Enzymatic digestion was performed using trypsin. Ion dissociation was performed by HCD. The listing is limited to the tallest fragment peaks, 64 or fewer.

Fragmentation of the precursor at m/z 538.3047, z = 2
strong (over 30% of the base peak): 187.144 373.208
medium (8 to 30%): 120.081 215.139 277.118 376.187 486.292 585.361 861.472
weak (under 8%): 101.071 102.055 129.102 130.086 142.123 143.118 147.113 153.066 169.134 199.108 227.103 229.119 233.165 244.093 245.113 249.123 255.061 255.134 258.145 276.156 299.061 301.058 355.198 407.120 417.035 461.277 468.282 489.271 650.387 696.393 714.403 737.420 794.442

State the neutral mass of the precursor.
Taking the proton mass 1.00728 off the m/z and then multiplying by 2 gives 1074.595 Da.

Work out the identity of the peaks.
147.113 = y1 | 276.156 = y2 | 373.208 = y3 | 486.292 = y4 | 585.361 = y5 | 714.403 = y6 | 861.472 = y7 | 215.139 = b2 | 129.102 = y1-18 | 130.086 = y1-17 | 258.145 = y2-18 | 355.198 = y3-18 | 468.282 = y4-18 | 696.393 = y6-18 | 187.144 = a2 | 199.108 = internal PE-28 | 227.103 = internal PE | 229.119 = internal EV | 249.123 = internal FE-28 | 277.118 = internal FE | 376.187 = internal FEV | 489.271 = internal IFEV | 102.055 = E immonium | 120.081 = F immonium

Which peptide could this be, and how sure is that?
TIFEVLPEK
Estimated probability: 99%
Other contenders: none close

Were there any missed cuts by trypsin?
It has none.

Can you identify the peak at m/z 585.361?
That peak, m/z 585.361, is y5: the last 5 residues (VLPEK), charge 1+.